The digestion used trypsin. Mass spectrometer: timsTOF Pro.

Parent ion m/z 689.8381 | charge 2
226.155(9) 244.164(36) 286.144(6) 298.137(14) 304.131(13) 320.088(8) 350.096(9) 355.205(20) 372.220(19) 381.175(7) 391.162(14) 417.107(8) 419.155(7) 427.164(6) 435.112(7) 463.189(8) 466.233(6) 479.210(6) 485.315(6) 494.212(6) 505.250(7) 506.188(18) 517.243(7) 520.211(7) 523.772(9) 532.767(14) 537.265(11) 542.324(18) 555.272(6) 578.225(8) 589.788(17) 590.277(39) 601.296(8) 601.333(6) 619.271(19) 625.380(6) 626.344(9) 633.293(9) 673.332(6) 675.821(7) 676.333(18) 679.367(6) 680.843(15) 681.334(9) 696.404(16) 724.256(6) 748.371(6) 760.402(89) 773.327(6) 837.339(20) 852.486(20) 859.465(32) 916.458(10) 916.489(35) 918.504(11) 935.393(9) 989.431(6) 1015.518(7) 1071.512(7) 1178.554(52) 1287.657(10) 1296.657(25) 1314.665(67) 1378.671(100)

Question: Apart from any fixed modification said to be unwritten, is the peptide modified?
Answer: Yes, it is modified: oxidation on M4 and oxidation on M8.

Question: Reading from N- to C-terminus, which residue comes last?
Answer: It is lysine (K).

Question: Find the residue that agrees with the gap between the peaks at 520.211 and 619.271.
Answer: The gap equals 99.060 and corresponds to valine (V), which has a residue mass of 99.068.

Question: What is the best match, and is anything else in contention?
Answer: LSDM[Oxidation]GVAM[Oxidation]GLQPK
Match confidence: 99%

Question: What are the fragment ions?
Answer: 1378.671 [p] | 760.402 [y7] | 1178.554 [y11] | 244.164 [y2] | 916.489 [y9] | 859.465 [y8] | 355.205 [y3-NH3] | 837.339 [b8] | 852.486 [y9-CH4SO] | 372.220 [y3] | 619.271 [b6] | 542.324 [y5] | 589.788 [y11++] | 696.404 [y7-CH4SO] | 680.843 [p-H2O++] | 298.137 [b3-H2O] | 304.131 [int. M[Oxidation]GV] | 226.155 [y2-H2O] | 633.293 [y12++] | 681.334 [p-NH3++] | 601.296 [y12-CH4SO++] | 463.189 [b4] | 320.088 [int. DM[Oxidation]G] | 1071.512 [b11-CH4SO] | 419.155 [int. DM[Oxidation]GV] | 520.211 [b5] | 485.315 [y4] | 555.272 [b6-CH4SO] | 989.431 [b10-H2O]

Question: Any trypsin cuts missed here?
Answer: Count: 0.

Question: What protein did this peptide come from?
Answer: Nonspecific lipid-transfer protein (CCNA_02337, A0A0H3CBU0), residues 81 to 93.

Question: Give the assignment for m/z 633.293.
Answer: The m/z 633.293 peak is y12++, meaning the last 12 residues (SDMGVAMGLQPK), charge 2+.

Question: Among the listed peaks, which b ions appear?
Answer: b4, b5, b6 and b8.